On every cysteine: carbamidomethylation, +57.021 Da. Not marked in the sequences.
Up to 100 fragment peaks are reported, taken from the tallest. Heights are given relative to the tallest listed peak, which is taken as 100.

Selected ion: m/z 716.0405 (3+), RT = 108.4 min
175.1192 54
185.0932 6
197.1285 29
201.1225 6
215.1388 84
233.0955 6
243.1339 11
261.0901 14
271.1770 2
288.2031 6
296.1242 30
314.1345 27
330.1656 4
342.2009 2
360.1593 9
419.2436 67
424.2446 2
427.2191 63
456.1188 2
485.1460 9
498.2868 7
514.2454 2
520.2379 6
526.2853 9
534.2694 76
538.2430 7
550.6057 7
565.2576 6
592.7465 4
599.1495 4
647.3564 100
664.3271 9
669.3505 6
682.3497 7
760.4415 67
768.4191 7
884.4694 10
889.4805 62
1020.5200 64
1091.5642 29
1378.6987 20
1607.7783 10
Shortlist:
  ELPSELVSSLAMEILDMIR	99%
Mods: none
Chemical formula: C93H160N22O31S2
Theoretical neutral mass: 2145.1061 Da
Precursor mass error: -3.0 ppm
Bonds covered: 13 of 18
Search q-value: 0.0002
Order not shown by the fragments: E1-L2, P3-S4, E5-L6, S8-L10
Peak assignments: y1 175.1192 | PS internal 185.0932 | SL internal 201.1225 | a2 215.1388 | ME-CO internal 233.0955 | b2 243.1339 | ME internal 261.0901 | y2-NH3 271.1770 | y2 288.2031 | PSE-H2O internal 296.1242 | PSE internal 314.1345 | SEL internal 330.1656 | ELV internal 342.2009 | LDM internal 360.1593 | y3 419.2436 | b4 427.2191 | PSELV internal 526.2853 | y4 534.2694 | b5-H2O 538.2430 | y5 647.3564 | b6 669.3505 | y6 760.4415 | b7 768.4191 | y7 889.4805 | y8 1020.5200 | y9 1091.5642 | y12 1378.6987

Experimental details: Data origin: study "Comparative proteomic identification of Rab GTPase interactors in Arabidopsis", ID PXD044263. The sample under study is from Arabidopsis thaliana. Recorded for this sample: strain: Col-0; material: roots; treatment: naphthyl acetic acid; dose: 5 µM; time: 3 days after treatment (17 days growth); medium: 0.3x Murashige and Skoog, 1% sucrose, liquid; extract: anti-GFP co-immunoprecipitation of crosslinked microsomes. The proteins were cleaved with trypsin. The instrument in this experiment was Q Exactive.